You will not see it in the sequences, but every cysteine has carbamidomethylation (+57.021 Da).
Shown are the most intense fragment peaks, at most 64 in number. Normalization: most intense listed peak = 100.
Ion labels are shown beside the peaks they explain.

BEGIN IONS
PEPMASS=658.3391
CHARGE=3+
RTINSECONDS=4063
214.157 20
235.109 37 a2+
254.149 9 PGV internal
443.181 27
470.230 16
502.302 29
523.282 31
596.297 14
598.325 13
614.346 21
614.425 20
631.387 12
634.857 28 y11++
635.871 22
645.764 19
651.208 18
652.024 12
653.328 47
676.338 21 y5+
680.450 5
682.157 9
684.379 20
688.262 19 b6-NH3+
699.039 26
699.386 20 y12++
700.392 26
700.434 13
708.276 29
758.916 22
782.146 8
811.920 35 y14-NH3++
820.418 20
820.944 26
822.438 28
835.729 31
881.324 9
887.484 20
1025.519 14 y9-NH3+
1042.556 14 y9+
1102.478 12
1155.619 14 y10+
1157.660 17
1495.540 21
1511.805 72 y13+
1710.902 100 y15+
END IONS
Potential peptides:
* DFAQNELLPGVIERDEK (90%)
Molecular formula: C86H137N23O30; Monoisotopic mass: 1971.9902 Da; Precursor mass error: +2.7 ppm; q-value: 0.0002; Precursor neutral mass: 1971.995 Da; Residues the ladder does not order: D1-F2, A3-Q4, P9-I12, E13-K17

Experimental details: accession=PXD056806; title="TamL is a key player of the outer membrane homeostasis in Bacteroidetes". Sample from Flavobacterium johnsoniae. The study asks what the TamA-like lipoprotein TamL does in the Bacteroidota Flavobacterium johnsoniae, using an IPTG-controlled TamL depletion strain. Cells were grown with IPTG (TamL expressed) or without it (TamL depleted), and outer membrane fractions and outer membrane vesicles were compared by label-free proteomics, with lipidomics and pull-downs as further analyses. Sample details: medium: CYE medium. Proteolysis was carried out with trypsin. Instrument = timsTOF Pro.